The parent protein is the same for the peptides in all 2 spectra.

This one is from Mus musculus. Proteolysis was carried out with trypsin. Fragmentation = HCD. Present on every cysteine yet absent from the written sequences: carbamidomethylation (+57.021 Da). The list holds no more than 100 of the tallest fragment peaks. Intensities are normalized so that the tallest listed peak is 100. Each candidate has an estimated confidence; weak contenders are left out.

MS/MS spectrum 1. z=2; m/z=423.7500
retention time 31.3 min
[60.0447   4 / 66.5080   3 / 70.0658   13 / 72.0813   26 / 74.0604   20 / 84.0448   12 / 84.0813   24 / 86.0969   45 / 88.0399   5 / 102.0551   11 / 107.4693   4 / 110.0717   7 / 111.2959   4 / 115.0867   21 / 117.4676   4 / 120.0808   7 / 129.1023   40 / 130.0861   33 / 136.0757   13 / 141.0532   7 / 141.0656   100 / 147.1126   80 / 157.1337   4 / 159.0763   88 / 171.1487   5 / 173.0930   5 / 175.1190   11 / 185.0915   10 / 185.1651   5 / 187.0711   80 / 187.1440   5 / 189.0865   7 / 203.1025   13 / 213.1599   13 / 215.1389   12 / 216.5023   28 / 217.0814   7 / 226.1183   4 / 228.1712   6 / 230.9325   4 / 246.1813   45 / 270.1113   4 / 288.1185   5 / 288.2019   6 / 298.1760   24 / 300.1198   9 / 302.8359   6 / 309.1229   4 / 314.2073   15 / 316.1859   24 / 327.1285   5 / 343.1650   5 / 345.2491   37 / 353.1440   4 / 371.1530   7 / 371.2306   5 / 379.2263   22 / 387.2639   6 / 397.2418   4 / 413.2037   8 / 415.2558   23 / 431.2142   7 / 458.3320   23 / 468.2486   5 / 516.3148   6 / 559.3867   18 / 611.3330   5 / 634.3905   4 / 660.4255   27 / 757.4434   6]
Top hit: ADTTIVVK, 99%
Peaks accounted for:
mz,ion
147.1126,y1 +K
246.1813,y2 +V
345.2491,y3 +V
458.3320,y4 +I
660.4255,y6 +TT
187.0711,b2 +AD
288.1185,b3 +T
129.1023,y1-H2O
130.0861,y1-NH3
228.1712,y2-H2O
757.4434,y7-H2O
379.2263,y7-H2O++
270.1113,b3-H2O
371.1530,b4-H2O
159.0763,a2
185.0915,internal TT-H2O
185.1651,internal IV-CO
187.1440,internal TI-CO
189.0865,internal DT-CO
203.1025,internal TT
213.1599,internal IV
215.1389,internal TI
217.0814,internal DT
298.1760,internal TTI-H2O
314.2073,internal TIV
316.1859,internal TTI
415.2558,internal TTIV
431.2142,internal DTTI
72.0813,imm. V
74.0604,imm. T
84.0813,imm. K-NH3
86.0969,imm. L/I
88.0399,imm. D

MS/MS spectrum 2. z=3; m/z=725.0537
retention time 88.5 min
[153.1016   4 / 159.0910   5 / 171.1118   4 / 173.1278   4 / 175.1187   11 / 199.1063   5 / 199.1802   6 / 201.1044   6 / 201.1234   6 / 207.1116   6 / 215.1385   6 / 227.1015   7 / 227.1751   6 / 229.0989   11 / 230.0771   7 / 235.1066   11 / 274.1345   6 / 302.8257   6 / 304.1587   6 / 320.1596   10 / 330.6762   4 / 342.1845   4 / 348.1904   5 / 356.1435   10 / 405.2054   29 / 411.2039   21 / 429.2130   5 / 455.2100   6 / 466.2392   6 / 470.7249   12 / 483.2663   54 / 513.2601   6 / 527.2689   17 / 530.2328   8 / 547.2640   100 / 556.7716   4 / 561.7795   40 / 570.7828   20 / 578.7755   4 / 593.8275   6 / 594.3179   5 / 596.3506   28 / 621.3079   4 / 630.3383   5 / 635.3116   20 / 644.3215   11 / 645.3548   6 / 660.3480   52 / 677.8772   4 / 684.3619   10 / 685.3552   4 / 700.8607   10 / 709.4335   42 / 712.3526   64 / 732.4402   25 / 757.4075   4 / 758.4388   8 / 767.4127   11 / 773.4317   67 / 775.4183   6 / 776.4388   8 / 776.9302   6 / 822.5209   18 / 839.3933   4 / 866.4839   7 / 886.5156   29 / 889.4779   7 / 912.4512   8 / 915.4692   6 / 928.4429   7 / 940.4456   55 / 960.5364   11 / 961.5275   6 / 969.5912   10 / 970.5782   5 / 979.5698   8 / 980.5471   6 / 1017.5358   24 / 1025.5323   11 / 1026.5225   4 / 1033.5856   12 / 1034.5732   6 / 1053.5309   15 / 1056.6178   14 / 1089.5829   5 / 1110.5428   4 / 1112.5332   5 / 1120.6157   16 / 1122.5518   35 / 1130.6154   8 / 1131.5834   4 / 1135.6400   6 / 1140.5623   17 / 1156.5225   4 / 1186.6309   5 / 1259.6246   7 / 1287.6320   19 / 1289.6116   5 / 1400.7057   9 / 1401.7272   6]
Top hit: RPACGGLPMISFLILPM(ox)QR, 99%
Peaks accounted for:
mz,ion
175.1187,y1 +R
547.2640,y4 +PM(ox)Q
274.1345,y4++
660.3480,y5 +L
330.6762,y5++
773.4317,y6 +I
886.5156,y7 +L
1033.5856,y8 +F
1120.6157,y9 +S
712.3526,b7
405.2054,b8++ +P
940.4456,b9 +M
470.7249,b9++
1053.5309,b10 +I
527.2689,b10++
1140.5623,b11 +S
570.7828,b11++
1287.6320,b12 +F
644.3215,b12++
1400.7057,b13 +L
700.8607,b13++
757.4075,b14++ +I
483.2663,y4-CH4SO
530.2328,y4-NH3
596.3506,y5-CH4SO
709.4335,y6-CH4SO
822.5209,y7-CH4SO
969.5912,y8-CH4SO
1056.6178,y9-CH4SO
1122.5518,b11-H2O
561.7795,b11-H2O++
635.3116,b12-H2O++
684.3619,a7
912.4512,a9
1025.5323,a10
171.1118,internal GL
173.1278,internal IS-CO
199.1802,internal LI-CO
201.1044,internal PM-CO
201.1234,internal IS
207.1116,internal SF-CO
227.1751,internal LI
229.0989,internal PM
235.1066,internal SF
342.1845,internal LPM
348.1904,internal ISF
429.2130,internal PMIS

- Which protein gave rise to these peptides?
  Rho guanine nucleotide exchange factor 16 (Arhgef16, Q3U5C8).

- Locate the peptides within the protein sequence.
  ADTTIVVK (251-258), RPACGGLPMISFLILPMQR (412-430).

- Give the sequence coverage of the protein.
  4%, that is 27 of 713 residues.